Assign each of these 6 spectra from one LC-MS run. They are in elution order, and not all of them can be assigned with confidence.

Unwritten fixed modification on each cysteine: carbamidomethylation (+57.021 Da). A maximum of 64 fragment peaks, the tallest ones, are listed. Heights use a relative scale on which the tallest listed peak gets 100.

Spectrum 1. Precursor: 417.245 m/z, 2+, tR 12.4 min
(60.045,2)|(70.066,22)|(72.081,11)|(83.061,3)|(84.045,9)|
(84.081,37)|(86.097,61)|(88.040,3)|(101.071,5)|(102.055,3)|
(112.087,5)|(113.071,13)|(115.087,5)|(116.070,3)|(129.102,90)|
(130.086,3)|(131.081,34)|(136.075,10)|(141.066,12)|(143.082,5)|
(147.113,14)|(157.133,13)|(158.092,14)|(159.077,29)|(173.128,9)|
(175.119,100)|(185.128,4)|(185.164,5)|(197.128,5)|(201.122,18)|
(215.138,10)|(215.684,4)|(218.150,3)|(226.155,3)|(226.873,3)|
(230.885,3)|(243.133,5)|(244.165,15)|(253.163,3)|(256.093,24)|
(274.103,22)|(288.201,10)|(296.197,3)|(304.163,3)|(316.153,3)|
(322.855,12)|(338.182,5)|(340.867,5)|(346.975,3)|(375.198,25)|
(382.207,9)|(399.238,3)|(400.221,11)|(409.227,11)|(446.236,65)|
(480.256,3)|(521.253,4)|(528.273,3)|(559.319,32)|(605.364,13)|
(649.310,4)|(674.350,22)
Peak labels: none
Sequence: no peptide assigned
Several fragments fit a peptide of similar m/z: ASDLAAER, charge 2, m/z 416.71; its peaks: 159.077 (b2), 175.119 (y1), 274.103 (b3), 304.163 (y2), 375.198 (y3), 446.236 (y4), 559.319 (y5), 674.350 (y6)

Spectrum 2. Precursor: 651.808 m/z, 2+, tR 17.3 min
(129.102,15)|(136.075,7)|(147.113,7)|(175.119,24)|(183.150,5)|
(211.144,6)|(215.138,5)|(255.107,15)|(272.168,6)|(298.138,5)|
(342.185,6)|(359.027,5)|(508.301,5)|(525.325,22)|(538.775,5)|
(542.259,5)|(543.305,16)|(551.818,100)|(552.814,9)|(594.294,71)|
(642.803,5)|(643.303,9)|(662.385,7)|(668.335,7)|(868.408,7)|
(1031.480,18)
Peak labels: none
Sequence: no reliable match

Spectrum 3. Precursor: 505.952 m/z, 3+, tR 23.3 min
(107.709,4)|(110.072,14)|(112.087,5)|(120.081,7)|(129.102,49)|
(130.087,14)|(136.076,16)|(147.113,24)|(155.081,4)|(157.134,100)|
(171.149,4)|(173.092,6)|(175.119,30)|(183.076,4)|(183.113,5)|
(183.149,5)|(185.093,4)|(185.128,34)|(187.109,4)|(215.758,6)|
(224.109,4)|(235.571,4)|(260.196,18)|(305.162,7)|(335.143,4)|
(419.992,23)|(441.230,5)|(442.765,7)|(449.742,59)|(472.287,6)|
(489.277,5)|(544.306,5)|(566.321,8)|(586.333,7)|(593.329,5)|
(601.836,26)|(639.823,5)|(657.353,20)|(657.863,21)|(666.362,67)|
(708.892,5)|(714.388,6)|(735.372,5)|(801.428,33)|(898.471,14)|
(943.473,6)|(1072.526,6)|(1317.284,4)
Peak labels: none
Sequence: not identified

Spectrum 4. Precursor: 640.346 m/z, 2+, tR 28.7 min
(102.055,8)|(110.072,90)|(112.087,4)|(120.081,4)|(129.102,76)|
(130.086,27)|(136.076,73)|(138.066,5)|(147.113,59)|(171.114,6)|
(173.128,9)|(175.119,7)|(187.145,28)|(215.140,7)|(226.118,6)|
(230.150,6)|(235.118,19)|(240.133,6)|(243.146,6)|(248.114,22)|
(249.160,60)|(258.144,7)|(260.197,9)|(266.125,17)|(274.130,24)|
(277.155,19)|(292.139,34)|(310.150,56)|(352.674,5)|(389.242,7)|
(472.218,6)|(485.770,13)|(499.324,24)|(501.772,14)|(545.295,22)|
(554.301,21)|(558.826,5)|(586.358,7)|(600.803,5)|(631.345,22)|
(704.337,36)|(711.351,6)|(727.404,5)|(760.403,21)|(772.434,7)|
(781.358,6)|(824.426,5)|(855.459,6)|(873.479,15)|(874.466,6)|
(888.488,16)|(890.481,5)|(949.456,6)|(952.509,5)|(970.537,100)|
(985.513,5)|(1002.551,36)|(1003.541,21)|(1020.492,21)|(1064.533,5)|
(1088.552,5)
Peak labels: none
Sequence: unknown

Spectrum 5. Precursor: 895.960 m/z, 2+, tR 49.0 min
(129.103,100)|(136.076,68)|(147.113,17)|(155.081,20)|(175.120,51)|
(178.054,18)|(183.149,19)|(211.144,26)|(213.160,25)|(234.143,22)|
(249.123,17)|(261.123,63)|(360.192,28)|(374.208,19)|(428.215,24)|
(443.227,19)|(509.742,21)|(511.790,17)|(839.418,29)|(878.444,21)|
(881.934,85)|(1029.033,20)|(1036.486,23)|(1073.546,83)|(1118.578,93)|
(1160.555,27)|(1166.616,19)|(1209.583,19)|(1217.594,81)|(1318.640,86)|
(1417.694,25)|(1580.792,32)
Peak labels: 147.113 (y1 +K), 234.143 (y2 +S), 1073.546 (y10), 1217.594 (y12 +GS), 1318.640 (y13 +T), 1417.694 (y14 +V), 1580.792 (y15 +Y), 839.418 (y16^2+ +P), 211.144 (b2 +IP), 374.208 (b3 +Y), 129.103 (y1-H2O), 183.149 (a2), 261.123 (internal PY), 360.192 (internal PYV), 136.076 (imm. Y)
Sequence: IPYVTGSPQLSGELDSK (confidence 95%)
PTMs: none
Chemical formula: C79H127N19O28
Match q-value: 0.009
Order not fixed by the main ion series: G6-S7, P8-D15

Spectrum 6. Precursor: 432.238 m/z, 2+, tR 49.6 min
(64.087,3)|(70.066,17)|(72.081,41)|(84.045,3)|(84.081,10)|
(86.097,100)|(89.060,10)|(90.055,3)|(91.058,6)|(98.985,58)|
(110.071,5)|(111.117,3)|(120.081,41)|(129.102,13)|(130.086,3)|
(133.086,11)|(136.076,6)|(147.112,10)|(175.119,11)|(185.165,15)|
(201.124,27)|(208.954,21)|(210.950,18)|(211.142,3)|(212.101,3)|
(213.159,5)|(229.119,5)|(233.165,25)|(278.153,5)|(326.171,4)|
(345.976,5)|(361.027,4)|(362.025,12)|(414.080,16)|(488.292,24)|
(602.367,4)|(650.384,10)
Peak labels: none
Sequence: none found

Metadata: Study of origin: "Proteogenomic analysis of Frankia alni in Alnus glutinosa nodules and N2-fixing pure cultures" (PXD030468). The sample was sourced from Frankia alni. Recorded for this sample: strain: ACN14a. The digestion used trypsin. Recorded on Q Exactive HF.